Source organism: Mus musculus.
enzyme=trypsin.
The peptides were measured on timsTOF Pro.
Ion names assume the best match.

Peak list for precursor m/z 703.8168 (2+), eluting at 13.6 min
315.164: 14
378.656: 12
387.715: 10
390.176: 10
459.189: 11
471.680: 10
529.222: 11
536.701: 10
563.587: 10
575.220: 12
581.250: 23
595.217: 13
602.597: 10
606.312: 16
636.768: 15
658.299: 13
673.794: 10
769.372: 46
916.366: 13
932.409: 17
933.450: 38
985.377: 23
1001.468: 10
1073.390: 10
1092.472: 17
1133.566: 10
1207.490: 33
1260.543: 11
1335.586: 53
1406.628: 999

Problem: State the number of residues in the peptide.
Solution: 12 amino acid residues.

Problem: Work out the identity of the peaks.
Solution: 1406.628: prec; 1335.586: y11; 769.372: y7; 1207.490: y10; 985.377: b8-18; 1092.472: y9; 606.312: y6; 315.164: b3; 916.366: b7; 1260.543: b11; 536.701: b9-18^2+; 1073.390: b9-17

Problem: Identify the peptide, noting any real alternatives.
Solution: {"AKDC(cam)YYDSSVAK": 0.99}

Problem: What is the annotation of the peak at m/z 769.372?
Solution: The ion at m/z 769.372 is y7, corresponding to the last 7 residues (YDSSVAK), charge 1+.

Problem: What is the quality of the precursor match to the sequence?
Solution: Calc. m/z 703.8165, error +0.5 ppm.

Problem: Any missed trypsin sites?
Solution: 1 (after K2).

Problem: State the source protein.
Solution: Laminin subunit alpha-1 (Lama1, P19137), residues 340 to 351.